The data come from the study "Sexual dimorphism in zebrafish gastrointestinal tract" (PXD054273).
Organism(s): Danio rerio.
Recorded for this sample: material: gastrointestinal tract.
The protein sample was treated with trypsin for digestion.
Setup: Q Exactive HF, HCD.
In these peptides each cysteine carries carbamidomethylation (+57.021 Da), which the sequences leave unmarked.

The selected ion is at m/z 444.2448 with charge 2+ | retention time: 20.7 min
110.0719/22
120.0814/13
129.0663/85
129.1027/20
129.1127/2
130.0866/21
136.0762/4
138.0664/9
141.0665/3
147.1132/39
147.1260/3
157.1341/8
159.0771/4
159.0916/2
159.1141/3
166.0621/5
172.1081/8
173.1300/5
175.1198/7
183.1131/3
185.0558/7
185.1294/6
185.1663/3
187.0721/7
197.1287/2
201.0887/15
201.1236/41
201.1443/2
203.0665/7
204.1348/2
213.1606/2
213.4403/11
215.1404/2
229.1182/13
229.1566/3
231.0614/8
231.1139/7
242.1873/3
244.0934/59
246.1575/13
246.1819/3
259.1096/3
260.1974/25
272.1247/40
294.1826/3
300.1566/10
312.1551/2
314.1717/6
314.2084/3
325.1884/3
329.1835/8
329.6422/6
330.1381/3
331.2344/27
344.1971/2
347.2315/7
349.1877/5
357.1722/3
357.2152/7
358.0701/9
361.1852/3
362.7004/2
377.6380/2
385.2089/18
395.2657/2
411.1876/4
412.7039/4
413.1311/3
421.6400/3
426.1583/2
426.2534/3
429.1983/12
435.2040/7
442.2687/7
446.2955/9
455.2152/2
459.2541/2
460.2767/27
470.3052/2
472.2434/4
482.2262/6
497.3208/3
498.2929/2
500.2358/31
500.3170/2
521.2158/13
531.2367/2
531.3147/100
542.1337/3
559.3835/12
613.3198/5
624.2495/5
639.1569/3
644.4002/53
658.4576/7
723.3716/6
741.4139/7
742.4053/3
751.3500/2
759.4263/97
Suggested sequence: GADLAEAIK
Confidence: 99%
PTMs: none
Molecular formula: C38H66N10O14
Theoretical neutral mass: 886.4760 Da
Precursor error: -1.1 ppm
Intensity explained: 67%
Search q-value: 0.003
Organism: Danio rerio
Matched peaks:
- 129.0663: b2
- 129.1027: y1-H2O
- 130.0866: y1-NH3
- 147.1132: y1
- 157.1341: int(LA-CO)
- 159.0771: int(AD-CO)
- 185.1294: int(LA)
- 187.0721: int(AD)
- 201.0887: int(AE)
- 201.1236: int(DL-CO)
- 229.1182: int(DL)
- 242.1873: y2-H2O
- 244.0934: b3
- 260.1974: y2
- 272.1247: int(AEA)
- 300.1566: int(ADL)
- 314.1717: int(LAE)
- 314.2084: y3-NH3
- 331.2344: y3
- 385.2089: int(LAEA)
- 429.1983: int(DLAE)
- 442.2687: y4-H2O
- 460.2767: y4
- 531.3147: y5
- 644.4002: y6
- 723.3716: b8-H2O
- 741.4139: y7-H2O
- 742.4053: y7-NH3
- 759.4263: y7